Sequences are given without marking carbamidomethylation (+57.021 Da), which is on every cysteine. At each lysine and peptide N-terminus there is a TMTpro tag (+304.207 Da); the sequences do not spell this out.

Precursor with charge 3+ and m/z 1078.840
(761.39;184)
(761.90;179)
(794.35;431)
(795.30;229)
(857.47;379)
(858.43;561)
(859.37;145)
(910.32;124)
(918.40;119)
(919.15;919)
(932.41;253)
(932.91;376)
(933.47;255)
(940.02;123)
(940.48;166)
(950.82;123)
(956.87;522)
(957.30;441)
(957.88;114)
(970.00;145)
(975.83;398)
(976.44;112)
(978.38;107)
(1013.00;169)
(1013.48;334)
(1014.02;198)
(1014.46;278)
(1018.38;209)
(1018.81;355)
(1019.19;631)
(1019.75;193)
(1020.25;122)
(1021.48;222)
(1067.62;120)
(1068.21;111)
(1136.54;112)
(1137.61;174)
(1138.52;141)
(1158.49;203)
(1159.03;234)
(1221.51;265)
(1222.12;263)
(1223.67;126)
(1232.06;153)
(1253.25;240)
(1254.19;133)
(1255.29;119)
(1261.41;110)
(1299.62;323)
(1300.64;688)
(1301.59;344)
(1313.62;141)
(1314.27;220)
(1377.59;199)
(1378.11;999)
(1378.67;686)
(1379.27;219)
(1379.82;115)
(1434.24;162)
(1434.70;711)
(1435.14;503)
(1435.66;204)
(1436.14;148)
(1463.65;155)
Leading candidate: ESSWPQGFGQLTQLGM(ox)EQHYELGEY
Conf.: favoured, 75%
Runners-up: none in contention
Matched peaks:
910.32 → y7
857.47 → y14^2
1314.27 → y22^2
794.35 → b4
1223.67 → b8
932.91 → b14^2
1378.11 → b21^2
1434.24 → b22^2
795.30 → b4 iso1

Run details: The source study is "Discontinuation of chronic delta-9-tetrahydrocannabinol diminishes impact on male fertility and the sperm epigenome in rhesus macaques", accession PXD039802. Species: Macaca mulatta. The sample: run type: fraction series; material: seminal fluid; mixed conditions: pre-THC, moderate THC, heavy THC and post-discontinuation samples plus pooled reference. Digestion enzyme: trypsin. MS instrument: Orbitrap Fusion. Fragments were measured at unit resolution, so match them within 0.5 m/z.